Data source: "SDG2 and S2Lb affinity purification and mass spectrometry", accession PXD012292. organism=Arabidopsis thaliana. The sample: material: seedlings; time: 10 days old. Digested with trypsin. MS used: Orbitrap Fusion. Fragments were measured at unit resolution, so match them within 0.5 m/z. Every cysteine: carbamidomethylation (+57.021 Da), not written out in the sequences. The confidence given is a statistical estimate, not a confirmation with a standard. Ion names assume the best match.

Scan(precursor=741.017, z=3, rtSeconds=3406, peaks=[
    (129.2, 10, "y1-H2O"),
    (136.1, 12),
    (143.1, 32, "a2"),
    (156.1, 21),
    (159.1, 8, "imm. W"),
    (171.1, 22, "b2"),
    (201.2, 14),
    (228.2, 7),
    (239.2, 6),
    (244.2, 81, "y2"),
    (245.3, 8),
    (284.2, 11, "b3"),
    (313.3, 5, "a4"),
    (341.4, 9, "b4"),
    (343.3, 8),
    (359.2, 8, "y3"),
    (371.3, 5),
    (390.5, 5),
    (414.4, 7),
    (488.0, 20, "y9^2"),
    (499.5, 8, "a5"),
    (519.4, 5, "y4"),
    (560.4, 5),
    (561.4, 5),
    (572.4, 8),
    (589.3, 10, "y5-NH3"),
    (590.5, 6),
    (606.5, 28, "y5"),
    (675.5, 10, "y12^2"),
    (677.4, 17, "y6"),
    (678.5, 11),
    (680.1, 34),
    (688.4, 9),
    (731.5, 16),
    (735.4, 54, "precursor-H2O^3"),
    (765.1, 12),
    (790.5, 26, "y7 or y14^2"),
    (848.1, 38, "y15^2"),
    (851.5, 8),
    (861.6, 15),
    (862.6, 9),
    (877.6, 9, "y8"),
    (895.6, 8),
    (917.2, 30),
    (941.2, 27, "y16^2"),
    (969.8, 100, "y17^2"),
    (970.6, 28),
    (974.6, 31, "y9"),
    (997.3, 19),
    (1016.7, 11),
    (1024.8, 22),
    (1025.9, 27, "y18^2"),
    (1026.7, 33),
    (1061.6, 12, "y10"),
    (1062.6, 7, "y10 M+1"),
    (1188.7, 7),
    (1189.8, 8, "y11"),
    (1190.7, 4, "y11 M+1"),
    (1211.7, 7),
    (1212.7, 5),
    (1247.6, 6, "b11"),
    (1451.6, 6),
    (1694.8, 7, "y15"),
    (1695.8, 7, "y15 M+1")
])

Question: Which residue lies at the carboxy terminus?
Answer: That is lysine (K).

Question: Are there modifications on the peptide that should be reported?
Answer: Modifications to report: none.

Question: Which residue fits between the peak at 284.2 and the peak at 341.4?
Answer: They sit 57.2 apart, and that matches glycine (G) (residue mass 57.0).

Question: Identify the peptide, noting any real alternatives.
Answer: GLLGWDETCKSPSLASCDPK
How sure: 99%
Also possible: none

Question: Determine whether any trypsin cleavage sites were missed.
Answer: Yes; the enzyme missed 1, after K10.